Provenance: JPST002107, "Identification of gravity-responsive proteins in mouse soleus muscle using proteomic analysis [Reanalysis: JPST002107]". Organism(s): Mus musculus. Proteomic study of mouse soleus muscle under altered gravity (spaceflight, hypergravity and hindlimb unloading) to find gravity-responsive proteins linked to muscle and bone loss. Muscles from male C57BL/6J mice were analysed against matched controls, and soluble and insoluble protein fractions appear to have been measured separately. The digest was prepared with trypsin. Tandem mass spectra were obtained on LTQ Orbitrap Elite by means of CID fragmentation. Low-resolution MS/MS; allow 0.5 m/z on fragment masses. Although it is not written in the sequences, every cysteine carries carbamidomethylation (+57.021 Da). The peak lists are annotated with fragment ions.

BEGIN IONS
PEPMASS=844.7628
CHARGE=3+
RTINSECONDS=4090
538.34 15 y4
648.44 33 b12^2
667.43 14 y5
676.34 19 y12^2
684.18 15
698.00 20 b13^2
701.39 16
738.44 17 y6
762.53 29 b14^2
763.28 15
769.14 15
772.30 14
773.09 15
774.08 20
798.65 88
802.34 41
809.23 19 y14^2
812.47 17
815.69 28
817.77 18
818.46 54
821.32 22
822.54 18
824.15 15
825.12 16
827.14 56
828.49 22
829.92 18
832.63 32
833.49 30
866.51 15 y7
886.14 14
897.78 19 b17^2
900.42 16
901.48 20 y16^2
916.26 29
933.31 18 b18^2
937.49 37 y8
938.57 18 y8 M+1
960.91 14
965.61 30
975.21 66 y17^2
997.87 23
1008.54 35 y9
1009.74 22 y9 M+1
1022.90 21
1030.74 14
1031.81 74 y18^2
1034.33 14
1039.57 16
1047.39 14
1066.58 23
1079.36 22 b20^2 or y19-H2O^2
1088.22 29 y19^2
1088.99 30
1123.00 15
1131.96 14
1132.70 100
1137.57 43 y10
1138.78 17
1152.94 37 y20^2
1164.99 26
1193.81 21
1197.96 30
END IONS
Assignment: GAVEIIFKGHQDVEAAQAEYVEK via the M+1 peak [0.75] / GAVEIIFKGHQ(deam)DVEAAQAEYVEK [0.10]
Either deamidation, or the instrument picked a heavier isotope.